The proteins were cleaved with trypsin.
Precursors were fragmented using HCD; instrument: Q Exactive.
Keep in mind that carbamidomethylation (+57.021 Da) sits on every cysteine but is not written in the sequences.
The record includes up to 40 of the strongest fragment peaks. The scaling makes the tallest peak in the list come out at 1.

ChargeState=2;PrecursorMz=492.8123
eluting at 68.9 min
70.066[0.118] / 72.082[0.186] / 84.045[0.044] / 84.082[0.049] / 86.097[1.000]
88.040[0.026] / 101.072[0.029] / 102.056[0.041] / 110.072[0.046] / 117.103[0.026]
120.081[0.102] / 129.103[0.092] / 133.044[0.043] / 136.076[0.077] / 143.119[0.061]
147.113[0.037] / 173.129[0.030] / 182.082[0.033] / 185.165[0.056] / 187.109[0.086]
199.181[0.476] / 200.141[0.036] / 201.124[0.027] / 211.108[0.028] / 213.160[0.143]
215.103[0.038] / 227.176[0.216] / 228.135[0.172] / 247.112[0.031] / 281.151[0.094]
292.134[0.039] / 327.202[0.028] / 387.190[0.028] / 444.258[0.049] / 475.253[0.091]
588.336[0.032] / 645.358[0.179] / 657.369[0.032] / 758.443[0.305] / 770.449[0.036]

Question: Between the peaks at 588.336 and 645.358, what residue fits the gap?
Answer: The spacing comes out at 57.022. That corresponds to glycine (G), residue mass 57.021.

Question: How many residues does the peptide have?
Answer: Peptide length = 9 residues.

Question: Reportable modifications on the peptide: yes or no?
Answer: No, none.

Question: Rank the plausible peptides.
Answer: IIIGIAQEK [almost certain]

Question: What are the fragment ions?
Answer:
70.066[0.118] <?> / 72.082[0.186] <?> / 84.045[0.044] <E-H2O immonium> / 84.082[0.049] <K-NH3 immonium> / 86.097[1.000] <L/I immonium>
88.040[0.026] <?> / 101.072[0.029] <Q immonium> / 102.056[0.041] <E immonium> / 110.072[0.046] <?> / 117.103[0.026] <?>
120.081[0.102] <?> / 129.103[0.092] <y1-H2O> / 133.044[0.043] <?> / 136.076[0.077] <?> / 143.119[0.061] <?>
147.113[0.037] <y1> / 173.129[0.030] <?> / 182.082[0.033] <?> / 185.165[0.056] <?> / 187.109[0.086] <?>
199.181[0.476] <a2> / 200.141[0.036] <?> / 201.124[0.027] <?> / 211.108[0.028] <?> / 213.160[0.143] <?>
215.103[0.038] <?> / 227.176[0.216] <b2> / 228.135[0.172] <?> / 247.112[0.031] <?> / 281.151[0.094] <?>
292.134[0.039] <?> / 327.202[0.028] <?> / 387.190[0.028] <y3-NH3> / 444.258[0.049] <?> / 475.253[0.091] <y4>
588.336[0.032] <y5> / 645.358[0.179] <y6> / 657.369[0.032] <?> / 758.443[0.305] <y7> / 770.449[0.036] <?>